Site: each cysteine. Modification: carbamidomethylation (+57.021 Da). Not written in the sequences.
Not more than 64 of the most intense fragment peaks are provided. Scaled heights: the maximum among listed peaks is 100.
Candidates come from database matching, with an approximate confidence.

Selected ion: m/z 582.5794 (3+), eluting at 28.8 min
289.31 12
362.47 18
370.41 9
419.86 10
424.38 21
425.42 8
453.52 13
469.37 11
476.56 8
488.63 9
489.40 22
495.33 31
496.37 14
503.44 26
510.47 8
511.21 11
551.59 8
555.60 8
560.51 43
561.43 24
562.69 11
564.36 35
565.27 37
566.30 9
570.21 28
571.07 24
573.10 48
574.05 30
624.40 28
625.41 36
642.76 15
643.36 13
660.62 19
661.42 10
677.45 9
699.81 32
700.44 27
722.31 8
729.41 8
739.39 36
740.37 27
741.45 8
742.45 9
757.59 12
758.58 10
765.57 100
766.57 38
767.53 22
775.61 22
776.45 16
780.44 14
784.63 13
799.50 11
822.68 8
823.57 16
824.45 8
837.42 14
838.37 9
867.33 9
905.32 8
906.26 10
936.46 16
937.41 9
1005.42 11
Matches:
1) TDMNESMVDYRDNR (very strong)
PTMs: none; Formula: C68H108N22O28S2; Theoretical neutral mass: 1744.7145 Da; Intensity explained: 24%; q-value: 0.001; From protein: Proton pump-interactor 1 (CHLRE_03g194350v5, A0A2K3DYI3); Neutral mass: 1744.716 Da; Order taken from the database: E5-M7, D9-Y10, R11-D12, N13-R14
Peak assignments:
* 289.31 = y(2)
* 419.86 = y(6)^2
* 469.37 = y(7)^2
* 560.51 = y(4)
* 573.10 = b(5)-18
* 642.76 = y(10)^2
* 699.81 = y(11)^2
* 729.41 = b(12)^2
* 765.57 = y(12)^2
* 822.68 = y(13)^2

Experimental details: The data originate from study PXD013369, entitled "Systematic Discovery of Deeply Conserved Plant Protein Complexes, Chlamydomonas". Source species: Chlamydomonas reinhardtii. Proteolysis: trypsin. Ions fragmented via CID. Fragment m/z values are accurate only to about 0.5.